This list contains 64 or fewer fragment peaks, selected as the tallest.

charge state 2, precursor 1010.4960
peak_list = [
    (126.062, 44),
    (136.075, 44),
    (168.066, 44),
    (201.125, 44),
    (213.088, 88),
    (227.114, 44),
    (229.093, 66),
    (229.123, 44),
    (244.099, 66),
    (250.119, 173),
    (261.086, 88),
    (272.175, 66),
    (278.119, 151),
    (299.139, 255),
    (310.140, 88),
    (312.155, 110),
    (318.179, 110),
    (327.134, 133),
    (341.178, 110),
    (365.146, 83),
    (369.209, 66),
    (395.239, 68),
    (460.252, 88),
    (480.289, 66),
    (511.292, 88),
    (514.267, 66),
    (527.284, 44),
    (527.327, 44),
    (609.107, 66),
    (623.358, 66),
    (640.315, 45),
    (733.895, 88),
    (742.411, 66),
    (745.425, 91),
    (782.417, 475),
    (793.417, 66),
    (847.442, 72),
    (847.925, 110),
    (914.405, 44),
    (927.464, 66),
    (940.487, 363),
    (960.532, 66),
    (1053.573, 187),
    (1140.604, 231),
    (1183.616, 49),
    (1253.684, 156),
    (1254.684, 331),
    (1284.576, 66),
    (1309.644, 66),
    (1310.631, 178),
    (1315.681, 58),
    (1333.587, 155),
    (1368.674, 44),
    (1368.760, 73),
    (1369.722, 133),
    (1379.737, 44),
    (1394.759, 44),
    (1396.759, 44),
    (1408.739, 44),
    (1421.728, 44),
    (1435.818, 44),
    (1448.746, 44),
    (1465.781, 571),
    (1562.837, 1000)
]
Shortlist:
- YYMPPDLSLFSFVTSPR (99%)
Elemental formula: C96H138N20O26S | Calculated monoisotopic mass: 2018.9812 Da | Error: -1.8 ppm | Matched intensity: 46% | Cleavages seen: 10 of 16 | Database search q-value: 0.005 | Taxon: Sus scrofa | Precursor neutral mass: 2018.977 Da | Residues the ladder does not order: P5-D6, S11-V13, T14-S15, P16-R17
Labelled peaks: y_14 at 1562.837, y_13 at 1465.781, y_8 at 940.487, a_2 at 299.139, y_10 at 1140.604, y_9 at 1053.573, y_11 at 1253.684, b_2 at 327.134, int PD at 213.088, int PPD at 310.140, y_4 at 460.252, y_15^2+ at 847.442, y_2 at 272.175, y_7 at 793.417, imm Y at 136.075, int LS at 201.125, y_9^2+ at 527.284, y_13-NH3 at 1448.746

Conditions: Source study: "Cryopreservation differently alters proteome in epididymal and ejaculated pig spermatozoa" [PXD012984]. Sample species: Sus scrofa domesticus. Recorded for this sample: material: spermatozoa. enzyme=trypsin. Analysis was carried out on TripleTOF 5600.